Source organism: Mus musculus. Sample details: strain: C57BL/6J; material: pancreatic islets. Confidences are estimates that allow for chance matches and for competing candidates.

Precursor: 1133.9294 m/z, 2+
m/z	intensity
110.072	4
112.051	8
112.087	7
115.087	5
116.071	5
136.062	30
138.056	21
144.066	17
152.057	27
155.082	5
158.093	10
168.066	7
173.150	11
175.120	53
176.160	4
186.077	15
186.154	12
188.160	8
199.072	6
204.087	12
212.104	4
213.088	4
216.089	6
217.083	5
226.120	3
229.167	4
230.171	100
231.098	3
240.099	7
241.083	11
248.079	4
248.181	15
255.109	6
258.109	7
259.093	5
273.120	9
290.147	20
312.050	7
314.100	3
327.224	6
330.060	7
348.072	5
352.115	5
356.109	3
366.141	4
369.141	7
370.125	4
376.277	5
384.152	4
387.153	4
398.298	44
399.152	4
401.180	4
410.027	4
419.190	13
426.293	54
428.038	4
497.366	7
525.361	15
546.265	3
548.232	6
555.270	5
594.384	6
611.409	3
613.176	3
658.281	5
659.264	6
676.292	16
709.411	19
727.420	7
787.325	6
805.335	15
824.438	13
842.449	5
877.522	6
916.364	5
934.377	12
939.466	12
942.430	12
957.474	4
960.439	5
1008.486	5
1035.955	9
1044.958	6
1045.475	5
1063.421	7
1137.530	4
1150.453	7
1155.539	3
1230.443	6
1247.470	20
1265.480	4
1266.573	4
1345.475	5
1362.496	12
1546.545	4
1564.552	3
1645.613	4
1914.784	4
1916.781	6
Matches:
- [TMT6plex]-PVVS[Phospho]DDDS[Phospho]EEEQEEDR, confident
Mods: a TMT 6/10/11-plex tag on the N-terminus, phosphorylation on S4 and phosphorylation on S8
Monoisotopic mass: 2265.8402 Da
Precursor error: +1.8 ppm
Source protein: SWI/SNF-related matrix-associated actin-dependent regulator of chromatin subfamily A member 4 (Smarca4, Q3TKT4)
Residues: 1590-1605
Taxon: Mus musculus
Measured neutral mass: 2265.844 Da
What each peak is: tag ion = 230.171, b2 = 426.293, y1 = 175.120, a2 = 398.298, y10-98 = 1247.470, y2 = 290.147, b5-98 = 709.411, y5 = 676.292, b3 = 525.361, y6 = 805.335, y3 = 419.190, b6-98 = 824.438, y11-98 = 1362.496, b7-98 = 939.466, y7 = 934.377, internal EE-18 = 241.083, y1-17 = 158.093, y2-17 = 273.120, a3 = 497.366, internal EEQ-18 = 369.141, internal EQ-18 = 240.099, immonium R-17 = 112.087, y8 = 1063.421, internal EQ = 258.109, b4-98 = 594.384, b1 = 327.224, y5-17 = 659.264, y6-18 = 787.325, y4 = 548.232, y7-18 = 916.364, internal EE = 259.093, y5-18 = 658.281, internal VVS[Phospho] = 366.141, y3-18 = 401.180, internal EEQ = 387.153, internal EE-28 = 231.098